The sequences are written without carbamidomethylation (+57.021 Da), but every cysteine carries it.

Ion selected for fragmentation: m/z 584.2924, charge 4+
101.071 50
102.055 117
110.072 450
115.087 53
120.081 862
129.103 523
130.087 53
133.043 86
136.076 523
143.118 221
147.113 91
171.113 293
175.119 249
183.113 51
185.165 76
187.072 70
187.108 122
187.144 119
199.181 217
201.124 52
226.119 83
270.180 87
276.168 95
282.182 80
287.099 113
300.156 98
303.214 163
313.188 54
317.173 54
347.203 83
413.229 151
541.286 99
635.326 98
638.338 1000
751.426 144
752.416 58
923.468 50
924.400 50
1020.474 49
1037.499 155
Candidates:
* LGVNNHICEFLNGDLPQHTR 0.99
Modified residues: only the fixed ones
Formula: C100H156N32O31S
Theoretical neutral mass: 2333.1335 Da
Mass error: +3.0 ppm
Share of listed intensity explained: 63%
Backbone bonds with an ion: 11 of 19
From protein: ATP-dependent RNA helicase RhlB (Modular protein) (FUT82_12175, A0A0B7GRH9)
Residues: 263-282
Measured neutral mass: 2333.140 Da
Interpreted peaks: 101.071 (immonium Q) | 102.055 (immonium E) | 110.072 (immonium H) | 120.081 (immonium F) | 133.043 (immonium C(cam)) | 143.118 (a2) | 171.113 (b2) | 175.119 (y1) | 226.119 (internal-PQ) | 270.180 (b3) | 276.168 (y2) | 287.099 (internal-NGD) | 413.229 (y3) | 541.286 (y4) | 635.326 (b6) | 638.338 (y5) | 751.426 (y6) | 923.468 (y8) | 1020.474 (b9-NH3) | 1037.499 (b9)

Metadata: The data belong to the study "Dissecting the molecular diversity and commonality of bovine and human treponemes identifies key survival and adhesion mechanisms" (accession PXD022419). Experimental condition: material: cell pellet. Digestion was done with trypsin. Source instrument: Q Exactive.